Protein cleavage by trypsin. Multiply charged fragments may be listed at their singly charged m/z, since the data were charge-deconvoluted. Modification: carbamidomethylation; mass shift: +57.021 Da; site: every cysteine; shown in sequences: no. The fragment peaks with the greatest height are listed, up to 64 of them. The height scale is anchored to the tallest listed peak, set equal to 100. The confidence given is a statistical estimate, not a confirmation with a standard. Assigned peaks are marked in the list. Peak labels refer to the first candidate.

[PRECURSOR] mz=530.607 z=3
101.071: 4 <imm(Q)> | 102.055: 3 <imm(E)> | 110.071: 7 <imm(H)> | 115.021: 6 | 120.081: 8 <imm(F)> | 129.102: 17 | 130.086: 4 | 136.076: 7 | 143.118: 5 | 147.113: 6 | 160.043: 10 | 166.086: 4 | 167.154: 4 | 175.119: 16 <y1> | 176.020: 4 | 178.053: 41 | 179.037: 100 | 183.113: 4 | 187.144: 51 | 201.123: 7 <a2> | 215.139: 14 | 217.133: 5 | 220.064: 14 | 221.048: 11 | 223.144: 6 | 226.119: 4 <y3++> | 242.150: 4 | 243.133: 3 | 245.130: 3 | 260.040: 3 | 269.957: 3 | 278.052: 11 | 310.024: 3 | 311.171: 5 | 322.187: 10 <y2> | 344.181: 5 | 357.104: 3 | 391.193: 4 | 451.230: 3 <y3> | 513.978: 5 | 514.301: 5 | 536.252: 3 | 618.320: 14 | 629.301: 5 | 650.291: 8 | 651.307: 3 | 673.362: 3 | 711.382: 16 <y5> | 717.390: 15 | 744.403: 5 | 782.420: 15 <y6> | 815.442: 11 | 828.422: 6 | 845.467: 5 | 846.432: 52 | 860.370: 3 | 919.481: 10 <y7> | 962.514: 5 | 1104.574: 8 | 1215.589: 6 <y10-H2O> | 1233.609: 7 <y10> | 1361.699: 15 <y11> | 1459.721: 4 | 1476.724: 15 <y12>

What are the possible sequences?
IDKEGQHAFIEFR [high, 99%]

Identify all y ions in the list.
y1, y2, y3, y5, y6, y7, y10, y11 and y12.

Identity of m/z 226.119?
Peak at m/z 226.119, assigned y3++: the last 3 residues (EFR), charge 2+.

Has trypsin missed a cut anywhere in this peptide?
Total missed: 1 (after K3).